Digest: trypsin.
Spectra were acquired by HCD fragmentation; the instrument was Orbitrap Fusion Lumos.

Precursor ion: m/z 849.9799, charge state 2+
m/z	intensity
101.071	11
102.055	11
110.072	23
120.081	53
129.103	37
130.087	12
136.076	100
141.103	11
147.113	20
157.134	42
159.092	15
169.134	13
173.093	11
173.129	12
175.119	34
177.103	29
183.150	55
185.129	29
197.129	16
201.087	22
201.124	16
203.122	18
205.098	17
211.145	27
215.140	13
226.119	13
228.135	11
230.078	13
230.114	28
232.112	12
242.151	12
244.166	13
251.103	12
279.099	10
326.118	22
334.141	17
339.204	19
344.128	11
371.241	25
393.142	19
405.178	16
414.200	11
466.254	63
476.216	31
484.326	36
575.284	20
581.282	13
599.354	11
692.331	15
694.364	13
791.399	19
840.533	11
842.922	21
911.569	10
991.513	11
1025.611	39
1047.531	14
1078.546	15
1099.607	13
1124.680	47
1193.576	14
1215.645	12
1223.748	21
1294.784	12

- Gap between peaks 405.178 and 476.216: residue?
  Here the gap is 71.038, a match for alanine (A) with its residue mass of 71.037.

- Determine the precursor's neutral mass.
  Subtract 1.00728 from the m/z and multiply the result by 2: 1697.945 Da.

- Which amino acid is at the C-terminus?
  Arginine, R.

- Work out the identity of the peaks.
  - y1 +R, 175.119
- y3 +PV, 371.241
- y4 +I, 484.326
- y5 +D, 599.354
- y7 +LK, 840.533
- y8 +A, 911.569
- y9 +N, 1025.611
- y10 +V, 1124.680
- y11 +V, 1223.748
- y12 +A, 1294.784
- b2 +GF, 205.098
- b3 +E, 334.141
- b4 +A, 405.178
- b5 +A, 476.216
- b6 +V, 575.284
- b12, 1215.645
- a2, 177.103
- internal AAV, 242.151
- imm(E), 102.055
- imm(F), 120.081

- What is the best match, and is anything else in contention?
  GFEAAVVNALKDIPVR
P(correct): 99%

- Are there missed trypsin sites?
  1; cleavage was missed after K11.

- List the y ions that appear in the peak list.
  y1, y3, y4, y5, y7, y8, y9, y10, y11 and y12.